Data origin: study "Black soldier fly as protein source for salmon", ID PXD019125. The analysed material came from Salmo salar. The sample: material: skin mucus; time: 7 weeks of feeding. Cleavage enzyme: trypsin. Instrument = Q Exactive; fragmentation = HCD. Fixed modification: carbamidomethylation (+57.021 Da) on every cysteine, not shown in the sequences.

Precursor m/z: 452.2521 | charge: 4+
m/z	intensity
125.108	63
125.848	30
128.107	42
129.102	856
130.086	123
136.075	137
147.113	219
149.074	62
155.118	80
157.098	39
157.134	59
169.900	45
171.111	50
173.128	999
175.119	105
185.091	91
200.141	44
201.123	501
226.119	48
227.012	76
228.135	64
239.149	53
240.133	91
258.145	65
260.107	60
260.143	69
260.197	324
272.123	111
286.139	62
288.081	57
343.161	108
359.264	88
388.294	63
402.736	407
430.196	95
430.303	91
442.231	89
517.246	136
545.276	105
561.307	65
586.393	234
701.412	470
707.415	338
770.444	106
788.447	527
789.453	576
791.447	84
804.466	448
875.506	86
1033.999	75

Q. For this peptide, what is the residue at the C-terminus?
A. K, lysine.

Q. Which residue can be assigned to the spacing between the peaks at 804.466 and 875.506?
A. The gap amounts to 71.040; the matching residue is alanine (A) at residue mass 71.037.

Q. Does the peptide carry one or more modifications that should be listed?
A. No.

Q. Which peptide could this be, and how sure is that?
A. {"MQKEITSLAPSTMKIK": 0.99}

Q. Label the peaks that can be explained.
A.
ion	m/z
y1-H2O	129.102
y1-NH3	130.086
y1	147.113
b2	260.107
y2	260.197
int. PST	286.139
y3	388.294
y7^2	402.736
b4	517.246
int. PSTMK	545.276
y6	707.415
y7	804.466
y8	875.506

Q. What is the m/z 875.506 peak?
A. The annotation at m/z 875.506 is y8, which stands for the last 8 residues (APSTMKIK), charge 1+.

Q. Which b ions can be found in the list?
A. b2 and b4.

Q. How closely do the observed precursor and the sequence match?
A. The error is +0.1 ppm, given a calculated m/z of 452.2520.